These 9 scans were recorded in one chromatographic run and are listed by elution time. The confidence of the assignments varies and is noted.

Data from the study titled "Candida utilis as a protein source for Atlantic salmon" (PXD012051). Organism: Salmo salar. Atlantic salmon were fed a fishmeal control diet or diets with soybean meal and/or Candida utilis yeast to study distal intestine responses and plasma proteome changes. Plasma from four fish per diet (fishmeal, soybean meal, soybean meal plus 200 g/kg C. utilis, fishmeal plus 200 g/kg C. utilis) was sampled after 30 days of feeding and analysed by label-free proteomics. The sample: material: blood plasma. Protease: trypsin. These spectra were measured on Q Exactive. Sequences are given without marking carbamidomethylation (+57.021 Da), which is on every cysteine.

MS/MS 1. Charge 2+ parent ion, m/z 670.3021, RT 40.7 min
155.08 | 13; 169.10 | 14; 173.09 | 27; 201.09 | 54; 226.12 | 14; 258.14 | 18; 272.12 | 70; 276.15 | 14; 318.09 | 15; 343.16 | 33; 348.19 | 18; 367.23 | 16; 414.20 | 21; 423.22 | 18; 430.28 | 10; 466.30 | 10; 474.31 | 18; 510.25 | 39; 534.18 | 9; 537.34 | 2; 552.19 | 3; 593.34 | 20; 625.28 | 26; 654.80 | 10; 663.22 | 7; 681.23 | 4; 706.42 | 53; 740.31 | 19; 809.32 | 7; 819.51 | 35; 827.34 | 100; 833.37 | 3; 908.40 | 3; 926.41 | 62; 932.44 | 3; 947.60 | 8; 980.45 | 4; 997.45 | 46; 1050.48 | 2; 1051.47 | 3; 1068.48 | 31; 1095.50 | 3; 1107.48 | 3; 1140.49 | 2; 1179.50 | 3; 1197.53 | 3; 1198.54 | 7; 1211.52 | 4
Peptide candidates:
1) AAEAAVSDDSFEK 99%
Mods: none
Monoisotopic mass: 1338.5939 Da
Error: -3.2 ppm
Intensity explained: 67%
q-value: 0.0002
Peak annotations: 276.15 = y2, 423.22 = y3, 510.25 = y4, 625.28 = y5, 740.31 = y6, 827.34 = y7, 926.41 = y8, 997.45 = y9, 1068.48 = y10, 1197.53 = y11, 272.12 = b3, 343.16 = b4, 414.20 = b5, 258.14 = y2-H2O, 809.32 = y7-H2O, 908.40 = y8-H2O, 1050.48 = y10-H2O, 1179.50 = y11-H2O, 173.09 = internal AE-CO, 201.09 = internal AE, 318.09 = internal SDD

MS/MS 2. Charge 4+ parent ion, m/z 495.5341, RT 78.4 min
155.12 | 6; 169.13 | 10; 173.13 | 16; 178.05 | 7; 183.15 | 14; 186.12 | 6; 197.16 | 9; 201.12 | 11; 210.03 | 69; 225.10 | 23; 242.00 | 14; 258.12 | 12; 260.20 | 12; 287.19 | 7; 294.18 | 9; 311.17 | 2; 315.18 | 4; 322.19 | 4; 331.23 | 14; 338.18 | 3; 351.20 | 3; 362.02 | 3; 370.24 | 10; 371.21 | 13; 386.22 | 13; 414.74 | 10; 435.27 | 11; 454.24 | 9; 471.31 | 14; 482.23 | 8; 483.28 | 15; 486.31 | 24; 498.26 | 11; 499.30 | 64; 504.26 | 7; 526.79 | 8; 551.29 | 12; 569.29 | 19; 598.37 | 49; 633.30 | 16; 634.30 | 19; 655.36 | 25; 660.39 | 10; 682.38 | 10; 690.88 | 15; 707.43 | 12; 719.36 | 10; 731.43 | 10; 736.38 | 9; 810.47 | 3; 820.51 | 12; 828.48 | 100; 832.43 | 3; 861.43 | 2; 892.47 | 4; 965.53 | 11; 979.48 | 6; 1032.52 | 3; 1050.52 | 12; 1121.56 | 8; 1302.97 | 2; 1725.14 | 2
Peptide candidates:
1) KWALVAGSLSHPASLEALK with an M+1 precursor 99%
Mods: none
Monoisotopic mass: 1977.1047 Da
Intensity explained: 58%
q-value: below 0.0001
Peak annotations: 260.20 = y2, 331.23 = y3, 287.19 = y5++, 660.39 = y6, 731.43 = y7, 828.48 = y8, 414.74 = y8++, 965.53 = y9, 483.28 = y9++, 526.79 = y10++, 655.36 = y13++, 690.88 = y14++, 315.18 = b2, 386.22 = b3, 499.30 = b4, 598.37 = b5, 322.19 = y6-NH3++, 810.47 = y8-H2O, 471.31 = a4, 173.13 = internal SL-CO, 201.12 = internal SL, 225.10 = internal SH, 258.12 = internal WA, 338.18 = internal LSH, 371.21 = internal WAL, 498.26 = internal PASLE, 569.29 = internal PASLEA

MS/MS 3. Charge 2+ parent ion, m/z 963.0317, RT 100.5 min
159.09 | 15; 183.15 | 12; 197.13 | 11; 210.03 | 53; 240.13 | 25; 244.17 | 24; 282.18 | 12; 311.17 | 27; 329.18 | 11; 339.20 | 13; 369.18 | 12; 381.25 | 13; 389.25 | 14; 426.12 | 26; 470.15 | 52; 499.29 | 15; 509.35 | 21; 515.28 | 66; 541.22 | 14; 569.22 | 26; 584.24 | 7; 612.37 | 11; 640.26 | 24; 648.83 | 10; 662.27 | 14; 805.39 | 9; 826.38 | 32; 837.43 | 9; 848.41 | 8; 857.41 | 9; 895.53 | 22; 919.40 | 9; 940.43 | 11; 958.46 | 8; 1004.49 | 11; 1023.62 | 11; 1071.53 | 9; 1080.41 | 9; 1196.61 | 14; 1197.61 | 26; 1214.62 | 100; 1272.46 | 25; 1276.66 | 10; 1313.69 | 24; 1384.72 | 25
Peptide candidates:
1) GIVSALAVPLLEEEN(deam)NKK 80%
Peak annotations: 389.25 = y3, 1004.49 = y8, 1214.62 = y10, 1313.69 = y11, 1384.72 = y12, 612.37 = b7, 1196.61 = y10-H2O, 1197.61 = y10-NH3, 648.83 = y11-NH3++, 339.20 = b4-H2O, 381.25 = internal LAVP

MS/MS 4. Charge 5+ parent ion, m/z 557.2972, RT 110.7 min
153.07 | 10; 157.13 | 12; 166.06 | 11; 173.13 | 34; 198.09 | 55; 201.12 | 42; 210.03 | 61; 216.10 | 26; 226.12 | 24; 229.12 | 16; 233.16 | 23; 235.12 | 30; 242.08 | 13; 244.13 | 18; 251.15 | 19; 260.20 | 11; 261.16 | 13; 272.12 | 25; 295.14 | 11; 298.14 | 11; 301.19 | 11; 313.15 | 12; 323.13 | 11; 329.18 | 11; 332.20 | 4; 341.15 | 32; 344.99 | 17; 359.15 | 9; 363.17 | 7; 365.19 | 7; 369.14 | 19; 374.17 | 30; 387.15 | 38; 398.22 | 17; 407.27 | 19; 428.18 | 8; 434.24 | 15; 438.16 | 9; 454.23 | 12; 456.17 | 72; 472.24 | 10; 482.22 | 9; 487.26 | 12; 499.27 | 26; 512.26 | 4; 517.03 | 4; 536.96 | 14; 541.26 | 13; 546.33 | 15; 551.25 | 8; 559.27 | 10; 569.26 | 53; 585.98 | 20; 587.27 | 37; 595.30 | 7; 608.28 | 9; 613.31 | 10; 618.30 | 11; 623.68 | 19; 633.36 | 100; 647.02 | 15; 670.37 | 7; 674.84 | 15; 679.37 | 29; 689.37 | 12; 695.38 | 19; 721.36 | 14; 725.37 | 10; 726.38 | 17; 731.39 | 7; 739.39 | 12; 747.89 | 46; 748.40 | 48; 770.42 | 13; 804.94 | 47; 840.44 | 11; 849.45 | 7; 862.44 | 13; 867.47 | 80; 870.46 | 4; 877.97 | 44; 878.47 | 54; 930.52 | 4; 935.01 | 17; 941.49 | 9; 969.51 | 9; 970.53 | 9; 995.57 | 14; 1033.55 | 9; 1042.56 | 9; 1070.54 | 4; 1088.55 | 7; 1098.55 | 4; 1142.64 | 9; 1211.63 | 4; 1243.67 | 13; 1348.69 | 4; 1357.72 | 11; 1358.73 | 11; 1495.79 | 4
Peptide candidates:
1) N(deam)GVDLSIGSALFLHNTFKPHPEFLK 98%
Mods: deamidation on N1
Monoisotopic mass: 2781.4490 Da
Error: +0.2 ppm
Intensity explained: 50%
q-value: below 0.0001
Peak annotations: 260.20 = y2, 407.27 = y3, 633.36 = y5, 770.42 = y6, 867.47 = y7, 434.24 = y7++, 995.57 = y8, 1142.64 = y9, 1357.72 = y11, 679.37 = y11++, 747.89 = y12++, 877.97 = y14++, 647.02 = y16+++, 272.12 = b3, 387.15 = b4, 587.27 = b6, 1033.55 = y18-NH3++, 369.14 = b4-H2O, 482.22 = b5-H2O, 569.26 = b6-H2O, 244.13 = a3, 359.15 = a4, 559.27 = a6, 198.09 = internal GSA-H2O, 216.10 = internal GSA, 329.18 = internal IGSA, 332.20 = internal ALF, 363.17 = internal NTF, 365.19 = internal LHN, 374.17 = internal PEF, 398.22 = internal FLH, 487.26 = internal PEFL, 512.26 = internal FLHN, 608.28 = internal PHPEF, 721.36 = internal PHPEFL, 748.40 = y12++ isotope, 878.47 = y14++ isotope, 1358.73 = y11 isotope

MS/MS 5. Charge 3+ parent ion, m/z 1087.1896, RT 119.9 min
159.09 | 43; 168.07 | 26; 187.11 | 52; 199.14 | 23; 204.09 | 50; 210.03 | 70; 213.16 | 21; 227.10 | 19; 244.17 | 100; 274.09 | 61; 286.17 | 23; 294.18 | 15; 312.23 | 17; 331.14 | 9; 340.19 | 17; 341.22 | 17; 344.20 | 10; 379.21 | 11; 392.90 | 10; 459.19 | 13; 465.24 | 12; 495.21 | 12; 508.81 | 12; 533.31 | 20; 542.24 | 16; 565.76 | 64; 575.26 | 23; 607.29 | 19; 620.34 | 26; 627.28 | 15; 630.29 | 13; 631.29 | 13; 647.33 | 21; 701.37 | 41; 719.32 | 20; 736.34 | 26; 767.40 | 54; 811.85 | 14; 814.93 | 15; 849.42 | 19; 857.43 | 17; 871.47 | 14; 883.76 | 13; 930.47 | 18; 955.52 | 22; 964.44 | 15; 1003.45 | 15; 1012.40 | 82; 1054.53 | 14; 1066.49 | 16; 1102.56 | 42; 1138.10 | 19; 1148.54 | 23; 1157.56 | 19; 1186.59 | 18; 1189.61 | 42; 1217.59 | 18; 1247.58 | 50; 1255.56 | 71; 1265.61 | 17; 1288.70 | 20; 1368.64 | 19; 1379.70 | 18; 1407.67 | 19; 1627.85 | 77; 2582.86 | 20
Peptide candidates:
1) NNQHIELDTTVITFNNGEDATYFSWSLK with an M+2 precursor 75%
2) NNQHIELDTTVITFNN(deam)GEDATYFSWSLK with an M+1 precursor 10%
Peak annotations for the first candidate: 533.31 = y4, 620.34 = y5, 767.40 = y6, 930.47 = y7, 1102.56 = y9, 1217.59 = y10, 607.29 = b5, 736.34 = b6, 849.42 = b7, 964.44 = b8, 1265.61 = b11, 719.32 = b6-NH3, 1148.54 = b10-H2O, 575.26 = b10-NH3++, 1247.58 = b11-H2O, 379.21 = internal QHI, 159.09 = immonium W

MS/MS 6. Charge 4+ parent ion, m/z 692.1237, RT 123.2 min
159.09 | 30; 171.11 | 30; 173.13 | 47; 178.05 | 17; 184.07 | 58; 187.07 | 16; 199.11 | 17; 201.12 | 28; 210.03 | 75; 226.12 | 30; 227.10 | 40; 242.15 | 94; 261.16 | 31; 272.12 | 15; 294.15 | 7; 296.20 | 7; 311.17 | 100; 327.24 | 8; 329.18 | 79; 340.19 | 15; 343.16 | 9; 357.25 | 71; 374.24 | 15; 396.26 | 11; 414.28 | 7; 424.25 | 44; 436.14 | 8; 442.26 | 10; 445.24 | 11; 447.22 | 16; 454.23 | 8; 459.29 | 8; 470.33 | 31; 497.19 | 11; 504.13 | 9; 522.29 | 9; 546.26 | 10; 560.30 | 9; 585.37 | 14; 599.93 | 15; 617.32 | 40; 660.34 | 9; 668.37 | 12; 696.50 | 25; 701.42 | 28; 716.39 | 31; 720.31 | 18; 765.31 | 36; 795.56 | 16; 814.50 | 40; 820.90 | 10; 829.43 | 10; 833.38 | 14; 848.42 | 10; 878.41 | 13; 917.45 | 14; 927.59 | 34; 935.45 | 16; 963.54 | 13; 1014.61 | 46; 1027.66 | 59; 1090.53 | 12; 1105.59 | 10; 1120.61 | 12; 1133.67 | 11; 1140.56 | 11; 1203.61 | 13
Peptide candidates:
1) LQSIPEINEQLEHLYLQVNEINK with an M+1 precursor 65%
2) LQSIPEINEQLEHLYLQVN(deam)QINK with an M+1 precursor 20%
3) LQSIPEINEQLEHLYLQVNQ(deam)INK with an M+1 precursor 5%
Peak annotations for the first candidate: 261.16 = y2, 374.24 = y3, 617.32 = y5, 716.39 = y6, 1120.61 = y9, 242.15 = b2, 329.18 = b3, 442.26 = b4, 668.37 = b6, 311.17 = b3-H2O, 424.25 = b4-H2O, 522.29 = b5-NH3, 340.19 = internal IPE, 343.16 = internal VNE

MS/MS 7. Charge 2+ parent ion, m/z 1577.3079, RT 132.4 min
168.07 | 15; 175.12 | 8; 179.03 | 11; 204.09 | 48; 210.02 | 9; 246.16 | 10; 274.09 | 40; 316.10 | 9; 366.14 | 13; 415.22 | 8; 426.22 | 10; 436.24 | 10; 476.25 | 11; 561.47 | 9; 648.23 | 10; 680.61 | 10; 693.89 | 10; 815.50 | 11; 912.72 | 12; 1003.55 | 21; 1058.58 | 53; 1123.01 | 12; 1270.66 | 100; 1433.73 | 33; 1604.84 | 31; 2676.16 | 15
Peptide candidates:
1) KIGLSELFDSANLCGLYPDNELLLTEAR with an M+2 precursor 90%
Mods: only the fixed ones
Monoisotopic mass: 3150.5907 Da
Intensity explained: 48%
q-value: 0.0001
Peak annotations: 175.12 = y1, 246.16 = y2, 476.25 = y4, 815.50 = y7, 1058.58 = y9, 1270.66 = y11, 1433.73 = y12, 1003.55 = b9, 415.22 = internal LTEA

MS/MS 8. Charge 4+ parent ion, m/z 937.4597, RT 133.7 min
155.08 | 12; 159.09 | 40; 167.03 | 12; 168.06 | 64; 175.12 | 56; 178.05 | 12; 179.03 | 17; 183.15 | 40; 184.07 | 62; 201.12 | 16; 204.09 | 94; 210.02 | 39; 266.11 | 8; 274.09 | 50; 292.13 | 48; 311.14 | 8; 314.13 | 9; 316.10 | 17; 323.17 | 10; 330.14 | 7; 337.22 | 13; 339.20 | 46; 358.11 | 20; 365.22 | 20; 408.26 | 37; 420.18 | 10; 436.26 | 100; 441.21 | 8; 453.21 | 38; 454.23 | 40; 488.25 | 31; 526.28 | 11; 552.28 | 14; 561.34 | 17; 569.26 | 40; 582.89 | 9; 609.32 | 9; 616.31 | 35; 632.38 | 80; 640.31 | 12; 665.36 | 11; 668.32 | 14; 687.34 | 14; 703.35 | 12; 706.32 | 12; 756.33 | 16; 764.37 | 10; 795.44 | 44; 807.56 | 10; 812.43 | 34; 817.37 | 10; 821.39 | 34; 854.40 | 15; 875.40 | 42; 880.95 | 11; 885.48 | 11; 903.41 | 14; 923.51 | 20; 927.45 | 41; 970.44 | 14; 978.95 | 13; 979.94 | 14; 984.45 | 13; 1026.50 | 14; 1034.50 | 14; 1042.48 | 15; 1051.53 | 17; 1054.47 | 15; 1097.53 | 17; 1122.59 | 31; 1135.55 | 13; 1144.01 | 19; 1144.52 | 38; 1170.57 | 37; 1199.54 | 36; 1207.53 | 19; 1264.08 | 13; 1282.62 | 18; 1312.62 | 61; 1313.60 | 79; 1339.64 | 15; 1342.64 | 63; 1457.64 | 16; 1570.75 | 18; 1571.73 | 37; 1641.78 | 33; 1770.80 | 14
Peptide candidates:
1) APPGIPVYQQAPLQDDVWEALDGDKDDFLVYDR with an M+1 precursor 98%
Mods: none
Monoisotopic mass: 3744.7948 Da
Intensity explained: 57%
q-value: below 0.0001
Peak annotations: 175.12 = y1, 453.21 = y3, 552.28 = y4, 665.36 = y5, 812.43 = y6, 927.45 = y7, 1042.48 = y8, 1170.57 = y9, 1342.64 = y11, 1457.64 = y12, 1570.75 = y13, 1641.78 = y14, 821.39 = y14++, 1770.80 = y15, 978.95 = y16++, 1207.53 = y20++, 1264.08 = y21++, 1312.62 = y22++, 875.40 = y22+++, 984.45 = y25+++, 323.17 = b4, 436.26 = b5, 632.38 = b7, 795.44 = b8, 923.51 = b9, 1122.59 = b11, 970.44 = y16-NH3++, 1339.64 = y23-NH3++, 408.26 = a5, 155.08 = internal PG, 292.13 = internal YQ, 339.20 = internal PLQ, 365.22 = internal PPGI, 420.18 = internal YQQ, 454.23 = internal PLQD, 488.25 = internal PVYQ, 561.34 = internal PPGIPV, 569.26 = internal PLQDD, 616.31 = internal PVYQQ, 668.32 = internal PLQDDV, 687.34 = internal PVYQQA, 159.09 = immonium W

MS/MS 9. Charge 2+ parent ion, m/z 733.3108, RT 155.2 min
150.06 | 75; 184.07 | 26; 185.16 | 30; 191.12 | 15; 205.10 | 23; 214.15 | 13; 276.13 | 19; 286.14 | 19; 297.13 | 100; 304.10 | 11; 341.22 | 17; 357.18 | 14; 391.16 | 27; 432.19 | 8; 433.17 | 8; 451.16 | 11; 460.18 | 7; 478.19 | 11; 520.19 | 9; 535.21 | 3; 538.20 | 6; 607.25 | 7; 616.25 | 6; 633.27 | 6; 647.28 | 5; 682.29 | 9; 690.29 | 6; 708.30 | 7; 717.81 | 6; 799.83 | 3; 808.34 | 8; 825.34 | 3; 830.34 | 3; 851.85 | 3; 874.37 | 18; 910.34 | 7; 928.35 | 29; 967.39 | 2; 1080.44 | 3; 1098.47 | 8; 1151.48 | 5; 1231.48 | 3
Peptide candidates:
1) FGADSFGMDLGAFM 99%
Mods: none
Monoisotopic mass: 1464.6054 Da
Error: +1.1 ppm
Intensity explained: 63%
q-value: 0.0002
Peak annotations: 150.06 = y1, 297.13 = y2, 205.10 = b2, 276.13 = b3, 391.16 = b4, 478.19 = b5, 682.29 = b7, 928.35 = b9, 460.18 = b5-H2O, 607.25 = b6-H2O, 910.34 = b9-H2O, 1080.44 = b11-H2O, 1151.48 = b12-H2O, 286.14 = internal DLG, 304.10 = internal GMD, 357.18 = internal DLGA, 451.16 = internal FGMD